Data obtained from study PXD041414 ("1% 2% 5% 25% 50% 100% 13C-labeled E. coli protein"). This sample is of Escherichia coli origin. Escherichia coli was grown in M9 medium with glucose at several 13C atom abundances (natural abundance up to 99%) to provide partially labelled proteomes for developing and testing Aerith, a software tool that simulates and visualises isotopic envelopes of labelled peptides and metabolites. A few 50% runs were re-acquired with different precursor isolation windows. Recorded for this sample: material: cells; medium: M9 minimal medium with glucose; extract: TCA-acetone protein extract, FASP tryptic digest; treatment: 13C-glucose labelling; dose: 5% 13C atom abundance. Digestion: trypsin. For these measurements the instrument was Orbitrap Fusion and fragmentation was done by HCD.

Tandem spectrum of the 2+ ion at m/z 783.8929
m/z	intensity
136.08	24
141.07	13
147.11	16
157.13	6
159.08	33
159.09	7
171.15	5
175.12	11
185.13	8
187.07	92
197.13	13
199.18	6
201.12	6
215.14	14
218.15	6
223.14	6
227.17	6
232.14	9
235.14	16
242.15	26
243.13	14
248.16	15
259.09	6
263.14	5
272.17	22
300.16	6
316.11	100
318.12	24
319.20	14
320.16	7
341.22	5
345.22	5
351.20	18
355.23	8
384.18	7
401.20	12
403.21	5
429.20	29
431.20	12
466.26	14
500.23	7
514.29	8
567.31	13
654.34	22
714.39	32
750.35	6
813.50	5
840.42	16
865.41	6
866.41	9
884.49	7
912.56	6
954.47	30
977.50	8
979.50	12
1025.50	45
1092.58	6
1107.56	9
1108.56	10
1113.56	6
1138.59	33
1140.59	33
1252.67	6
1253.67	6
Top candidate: GEEILANWSTFATK [0.99]
Matched intensity: 56% | Bonds covered: 12 of 13 | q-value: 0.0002 | Taxon: Escherichia coli | Precursor neutral mass: 1565.771 Da
Fragment matches:
136.08	24	none
141.07	13	none
147.11	16	y1
157.13	6	int. LA-CO
159.08	33	a2
159.09	7	imm W
171.15	5	none
175.12	11	none
185.13	8	int. LA
187.07	92	b2
197.13	13	none
199.18	6	int. IL-CO
201.12	6	none
215.14	14	int. EI-CO
218.15	6	none
223.14	6	none
227.17	6	int. IL
232.14	9	none
235.14	16	none
242.15	26	none
243.13	14	int. EI
248.16	15	y2
259.09	6	int. EE
263.14	5	none
272.17	22	none
300.16	6	none
316.11	100	b3
318.12	24	none
319.20	14	y3
320.16	7	int. TFA
341.22	5	none
345.22	5	none
351.20	18	none
355.23	8	none
384.18	7	none
401.20	12	a4
403.21	5	none
429.20	29	b4
431.20	12	none
466.26	14	y4
500.23	7	none
514.29	8	none
567.31	13	y5
654.34	22	y6
714.39	32	none
750.35	6	none
813.50	5	none
840.42	16	y7
865.41	6	none
866.41	9	none
884.49	7	none
912.56	6	none
954.47	30	y8
977.50	8	none
979.50	12	none
1025.50	45	y9
1092.58	6	none
1107.56	9	none
1108.56	10	none
1113.56	6	none
1138.59	33	y10
1140.59	33	none
1252.67	6	none
1253.67	6	none